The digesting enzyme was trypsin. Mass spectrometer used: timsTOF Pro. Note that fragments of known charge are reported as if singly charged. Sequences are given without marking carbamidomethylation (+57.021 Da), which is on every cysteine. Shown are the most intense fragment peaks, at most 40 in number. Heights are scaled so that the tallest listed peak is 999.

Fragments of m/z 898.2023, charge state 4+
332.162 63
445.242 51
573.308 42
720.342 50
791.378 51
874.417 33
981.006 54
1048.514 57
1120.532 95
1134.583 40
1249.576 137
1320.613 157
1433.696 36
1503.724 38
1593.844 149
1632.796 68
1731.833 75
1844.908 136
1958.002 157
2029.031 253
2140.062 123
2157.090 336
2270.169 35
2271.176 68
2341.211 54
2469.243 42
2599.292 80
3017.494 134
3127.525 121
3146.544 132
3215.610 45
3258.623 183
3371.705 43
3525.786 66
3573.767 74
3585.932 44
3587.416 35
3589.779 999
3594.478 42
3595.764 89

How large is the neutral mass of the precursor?
Neutral mass: 3588.780 Da; formula: (m/z − 1.00728) × 4.

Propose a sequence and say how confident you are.
M(ox)ALLQM(ox)ATVEEAIQALIDLHNYNLGENHHLR
Confidence: confident, 99%

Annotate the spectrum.
332.162: b3+, 445.242: b4+, 573.308: b5+, 720.342: b6+, 791.378: b7+, 874.417: b8-H2O+, 1120.532: b10+, 1249.576: b11+, 1320.613: b12+, 1433.696: b13+, 1503.724: y12+, 1632.796: b15+, 1731.833: y14+, 1844.908: y15+, 1958.002: y16+, 2029.031: y17+, 2140.062: y18-NH3+, 2157.090: y18+, 2270.169: y19+, 2271.176: y19+ M+1, 2341.211: y20+, 2599.292: y22+, 3017.494: y26+, 3127.525: y27-H2O+, 3258.623: y28+, 3371.705: y29+, 3589.779: precursor+

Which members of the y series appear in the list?
y12, y14, y15, y16, y17, y18, y19, y20, y22, y26, y28 and y29.

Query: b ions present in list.
b3, b4, b5, b6, b7, b10, b11, b12, b13 and b15.

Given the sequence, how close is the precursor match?
The expected m/z is 898.2027, making the error -0.5 ppm.

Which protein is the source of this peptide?
Polypyrimidine tract-binding protein 2 (Ptbp2, Q91Z31), residues 493 to 523.